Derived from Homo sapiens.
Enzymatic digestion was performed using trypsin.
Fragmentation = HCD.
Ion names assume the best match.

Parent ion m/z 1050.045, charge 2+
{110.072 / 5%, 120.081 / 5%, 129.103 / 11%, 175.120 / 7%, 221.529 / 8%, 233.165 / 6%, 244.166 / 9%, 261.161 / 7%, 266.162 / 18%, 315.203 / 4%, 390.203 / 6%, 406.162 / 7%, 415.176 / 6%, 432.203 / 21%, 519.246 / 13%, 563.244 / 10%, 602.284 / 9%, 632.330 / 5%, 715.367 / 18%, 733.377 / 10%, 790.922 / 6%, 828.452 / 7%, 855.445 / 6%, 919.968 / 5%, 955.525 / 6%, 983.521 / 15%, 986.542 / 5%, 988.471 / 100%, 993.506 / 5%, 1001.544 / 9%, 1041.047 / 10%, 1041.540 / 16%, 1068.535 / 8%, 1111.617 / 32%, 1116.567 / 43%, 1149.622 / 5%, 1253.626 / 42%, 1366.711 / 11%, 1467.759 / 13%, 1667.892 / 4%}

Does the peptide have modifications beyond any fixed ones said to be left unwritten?
Yes, specifically carbamidomethylation on C16.

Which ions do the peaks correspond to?
* 110.07 = immonium H
* 120.08 = immonium F
* 175.12 = y1
* 233.17 = a2
* 261.16 = b2
* 266.16 = int(HK)
* 390.20 = b3
* 406.16 = int(FEE)
* 415.18 = y3-NH3
* 432.20 = y3
* 519.25 = b4
* 563.24 = y4
* 632.33 = b5
* 715.37 = b6-H2O
* 733.38 = b6
* 790.92 = y13++
* 828.45 = b7-H2O
* 855.45 = y14++
* 919.97 = y15++
* 955.53 = a8
* 983.52 = b8
* 988.47 = y8
* 993.51 = y16++
* 1041.05 = parent-H2O++
* 1041.54 = parent-NH3++
* 1111.62 = b9
* 1116.57 = y9
* 1253.63 = y10
* 1366.71 = y11
* 1467.76 = y12
* 1667.89 = b14

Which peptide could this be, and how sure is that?
IFEELTLHKPTQVMPC(+57.02)R (0.99)

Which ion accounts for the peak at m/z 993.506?
m/z 993.506 is labelled y16++, which refers to the last 16 residues (FEELTLHKPTQVMPCR), charge 2+.

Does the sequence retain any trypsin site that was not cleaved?
It has none.

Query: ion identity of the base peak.
The m/z 988.471 peak is y8, meaning the last 8 residues (PTQVMPCR), charge 1+.